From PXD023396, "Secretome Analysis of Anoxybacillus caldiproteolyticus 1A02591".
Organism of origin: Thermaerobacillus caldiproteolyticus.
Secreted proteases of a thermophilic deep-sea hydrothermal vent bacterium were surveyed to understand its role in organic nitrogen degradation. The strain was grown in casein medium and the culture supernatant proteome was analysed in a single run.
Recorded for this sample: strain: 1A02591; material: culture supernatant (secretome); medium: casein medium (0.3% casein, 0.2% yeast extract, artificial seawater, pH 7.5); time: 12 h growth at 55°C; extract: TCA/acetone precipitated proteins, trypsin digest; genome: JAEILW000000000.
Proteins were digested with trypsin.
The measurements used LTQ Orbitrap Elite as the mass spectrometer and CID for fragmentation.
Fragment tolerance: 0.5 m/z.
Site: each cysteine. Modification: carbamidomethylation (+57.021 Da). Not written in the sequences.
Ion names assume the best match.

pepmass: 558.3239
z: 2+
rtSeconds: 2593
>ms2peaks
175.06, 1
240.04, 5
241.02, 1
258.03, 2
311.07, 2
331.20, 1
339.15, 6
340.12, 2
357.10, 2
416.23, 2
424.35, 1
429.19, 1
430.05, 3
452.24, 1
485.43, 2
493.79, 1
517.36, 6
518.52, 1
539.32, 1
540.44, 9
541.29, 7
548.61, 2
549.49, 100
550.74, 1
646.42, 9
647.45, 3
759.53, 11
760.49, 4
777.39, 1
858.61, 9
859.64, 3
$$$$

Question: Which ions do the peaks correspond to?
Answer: precursor-H2O^2 at 549.49, y6 at 759.53, y5 at 646.42, y7 at 858.61, b3-H2O at 339.15, y4 at 517.36, b2-H2O at 240.04, y6 isotope at 760.49, y5 isotope at 647.45, y7 isotope at 859.64, y7^2 at 430.05, b2 at 258.03, b4-H2O at 452.24, y4 isotope at 518.52

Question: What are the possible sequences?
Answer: EQVLETLKR
Estimated confidence: 99%

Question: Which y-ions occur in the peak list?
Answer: y4, y5, y6 and y7.

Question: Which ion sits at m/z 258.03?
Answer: The peak at m/z 258.03 is the ion b2, which here means the first 2 residues (EQ), charge 1+.

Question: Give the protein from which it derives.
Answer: Malate synthase G (glcB, A0A7V9Z887), residues 653 to 661.

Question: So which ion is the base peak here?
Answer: m/z 549.49 is labelled precursor-H2O^2, which refers to the whole peptide after loss of water.